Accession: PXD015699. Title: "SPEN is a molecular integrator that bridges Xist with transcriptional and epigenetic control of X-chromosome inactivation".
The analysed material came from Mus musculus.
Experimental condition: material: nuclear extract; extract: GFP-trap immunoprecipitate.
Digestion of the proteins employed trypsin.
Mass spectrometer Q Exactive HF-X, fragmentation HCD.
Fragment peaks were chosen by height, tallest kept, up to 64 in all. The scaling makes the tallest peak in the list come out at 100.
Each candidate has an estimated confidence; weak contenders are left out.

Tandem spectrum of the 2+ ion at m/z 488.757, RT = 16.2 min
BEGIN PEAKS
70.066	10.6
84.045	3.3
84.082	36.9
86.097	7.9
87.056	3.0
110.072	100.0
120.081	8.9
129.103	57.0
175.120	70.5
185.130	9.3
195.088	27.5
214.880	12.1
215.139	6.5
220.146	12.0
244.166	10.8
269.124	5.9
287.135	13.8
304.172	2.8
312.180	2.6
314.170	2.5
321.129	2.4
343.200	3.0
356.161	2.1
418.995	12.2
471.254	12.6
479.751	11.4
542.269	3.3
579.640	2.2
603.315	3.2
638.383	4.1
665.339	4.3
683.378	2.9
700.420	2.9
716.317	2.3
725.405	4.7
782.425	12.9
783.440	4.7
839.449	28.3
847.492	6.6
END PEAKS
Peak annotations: 175.12 (y1); 312.18 (y2); 638.38 (y5); 725.41 (y6); 782.43 (y7); 839.45 (y8); 195.09 (b2); 665.34 (b7); 321.13 (b4-H2O); 479.75 (precursor-H2O(2+)); 86.10 (immonium L/I); 87.06 (immonium N); 110.07 (immonium H)
Leading candidate: HGGSLVNHR [0.99]
PTMs: none; Elemental formula: C40H65N17O12; Share of listed intensity explained: 53%; Bond coverage: 6 of 8; Residues whose order the peaks leave open: L5-N7